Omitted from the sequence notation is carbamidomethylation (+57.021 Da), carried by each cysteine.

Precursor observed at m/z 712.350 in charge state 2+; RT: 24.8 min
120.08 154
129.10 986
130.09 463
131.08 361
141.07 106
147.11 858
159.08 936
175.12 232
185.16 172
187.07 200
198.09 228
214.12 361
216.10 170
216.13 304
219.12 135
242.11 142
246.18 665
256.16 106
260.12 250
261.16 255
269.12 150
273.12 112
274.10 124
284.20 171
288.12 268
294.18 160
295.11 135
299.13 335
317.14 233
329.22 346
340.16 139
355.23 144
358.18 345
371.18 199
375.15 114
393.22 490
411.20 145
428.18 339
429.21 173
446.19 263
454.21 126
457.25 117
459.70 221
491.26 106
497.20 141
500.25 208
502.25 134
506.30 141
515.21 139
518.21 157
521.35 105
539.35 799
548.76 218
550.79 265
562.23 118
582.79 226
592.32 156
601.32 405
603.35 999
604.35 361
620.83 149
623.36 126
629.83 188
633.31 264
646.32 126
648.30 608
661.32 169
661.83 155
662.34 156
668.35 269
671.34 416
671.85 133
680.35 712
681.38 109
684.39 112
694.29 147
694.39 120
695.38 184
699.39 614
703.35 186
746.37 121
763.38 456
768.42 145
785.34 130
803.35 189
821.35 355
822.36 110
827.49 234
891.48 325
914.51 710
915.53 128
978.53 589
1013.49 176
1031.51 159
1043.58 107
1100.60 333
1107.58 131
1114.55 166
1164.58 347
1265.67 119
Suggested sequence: TGTGESKCPLM(ox)VK
P(correct): 0.99
Close rivals: -
PTMs: oxidation on M11; Explained intensity: 61%; From protein: Transthyretin (TTR, P02766); Residues: 23-35; Species: Homo sapiens; Neutral mass: 1422.685 Da; Residues whose order the peaks leave open: none
Matched peaks: 147.11 y1; 246.18 y2; 393.22 y3; 506.30 y4; 603.35 y5; 763.38 y6; 891.48 y7; 1164.58 y10; 582.79 y10++; 633.31 y11++; 661.83 y12++; 159.08 b2; 260.12 b3; 317.14 b4; 446.19 b5; 661.32 b7; 821.35 b8; 459.70 b9++; 129.10 y1-H2O; 130.09 y1-NH3; 329.22 y3-CH4SO; 539.35 y5-CH4SO; 699.39 y6-CH4SO; 746.37 y6-NH3; 914.51 y8-CH4SO; 550.79 y10-CH4SO++; 601.32 y11-CH4SO++; 141.07 b2-H2O; 242.11 b3-H2O; 299.13 b4-H2O; 428.18 b5-H2O; 515.21 b6-H2O; 131.08 a2; 680.35 precursor-CH4SO++; 703.35 precursor-H2O++; 198.09 int. GTG-H2O; 216.10 int. GTG; 274.10 int. GES; 288.12 int. TGE; 358.18 int. PLM(ox); 371.18 int. CPL; 375.15 int. TGES; 457.25 int. PLM(ox)V; 518.21 int. CPLM(ox)

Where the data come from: Taxonomy: Homo sapiens. Recorded for this sample: clinical group: histologically normal; time: fetal; material: gut; extract: basic reversed-phase peptide fractionation; method: basic reversed-phase fractionation, LTQ Orbitrap Elite; fraction: 16. Fragmentation method: HCD.